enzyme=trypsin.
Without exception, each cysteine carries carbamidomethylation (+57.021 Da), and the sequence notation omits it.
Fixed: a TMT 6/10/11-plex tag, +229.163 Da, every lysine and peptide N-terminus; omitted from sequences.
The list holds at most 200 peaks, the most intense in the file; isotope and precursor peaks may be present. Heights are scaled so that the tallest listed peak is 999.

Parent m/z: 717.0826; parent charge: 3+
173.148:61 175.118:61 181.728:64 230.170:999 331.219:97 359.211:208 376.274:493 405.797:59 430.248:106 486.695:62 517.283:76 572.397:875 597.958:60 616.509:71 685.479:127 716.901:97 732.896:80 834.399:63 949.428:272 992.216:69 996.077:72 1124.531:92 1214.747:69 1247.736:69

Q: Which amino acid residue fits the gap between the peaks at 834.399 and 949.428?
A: Measured gap 115.029 versus residue mass 115.027: a match to aspartate (D).

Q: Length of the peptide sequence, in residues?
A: A total of 14 residues.

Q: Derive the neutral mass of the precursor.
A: 2148.226 Da, which is the difference m/z − 1.00728 multiplied by 3.

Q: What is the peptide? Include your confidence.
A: EASSTQ[+0.9840]DTGKLPVK (good, 95%)

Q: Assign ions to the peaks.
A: whole tag 230.170 | a1 331.219 | b1 359.211 | y1 376.274 | b2 430.248 | b3 517.283 | y3 572.397 | y4 685.479 | b6 834.399 | b7 949.428

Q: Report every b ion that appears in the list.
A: b1, b2, b3, b6 and b7.

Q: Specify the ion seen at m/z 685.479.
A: The annotation at m/z 685.479 is y4, which stands for the last 4 residues (LPVK), charge 1+.